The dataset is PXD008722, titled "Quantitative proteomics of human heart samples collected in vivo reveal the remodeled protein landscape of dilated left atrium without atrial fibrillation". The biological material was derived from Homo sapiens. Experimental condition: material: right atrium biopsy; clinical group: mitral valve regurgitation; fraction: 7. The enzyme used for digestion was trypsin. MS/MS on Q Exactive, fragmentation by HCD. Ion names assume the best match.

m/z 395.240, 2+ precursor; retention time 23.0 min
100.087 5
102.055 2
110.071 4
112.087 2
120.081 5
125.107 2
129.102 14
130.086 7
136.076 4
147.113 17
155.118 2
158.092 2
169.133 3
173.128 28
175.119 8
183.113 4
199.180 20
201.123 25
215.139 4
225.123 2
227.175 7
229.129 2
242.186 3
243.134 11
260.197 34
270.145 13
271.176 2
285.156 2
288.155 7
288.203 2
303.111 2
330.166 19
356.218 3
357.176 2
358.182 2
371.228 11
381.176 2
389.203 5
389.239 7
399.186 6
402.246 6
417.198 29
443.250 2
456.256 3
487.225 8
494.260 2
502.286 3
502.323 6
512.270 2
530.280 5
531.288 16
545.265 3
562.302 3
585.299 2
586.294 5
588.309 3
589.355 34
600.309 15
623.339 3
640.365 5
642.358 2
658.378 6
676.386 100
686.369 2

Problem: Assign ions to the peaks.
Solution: 147.11 y1 +K; 260.20 y2 +I; 389.24 y3 +E; 502.32 y4 +L; 589.36 y5 +S; 676.39 y6 +S; 201.12 b2 +IS; 288.16 b3 +S; 530.28 b5 +LE; 129.10 y1-H2O; 130.09 y1-NH3; 242.19 y2-H2O; 371.23 y3-H2O; 658.38 y6-H2O; 183.11 b2-H2O; 270.15 b3-H2O; 512.27 b5-H2O; 173.13 a2; 502.29 a5; 215.14 int. LE-CO; 225.12 int. LE-H2O; 243.13 int. LE; 330.17 int. SLE; 356.22 int. LEI; 417.20 int. SSLE; 443.25 int. SLEI; 102.06 immonium E

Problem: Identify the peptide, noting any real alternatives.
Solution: ISSLEIK
Match confidence: 0.99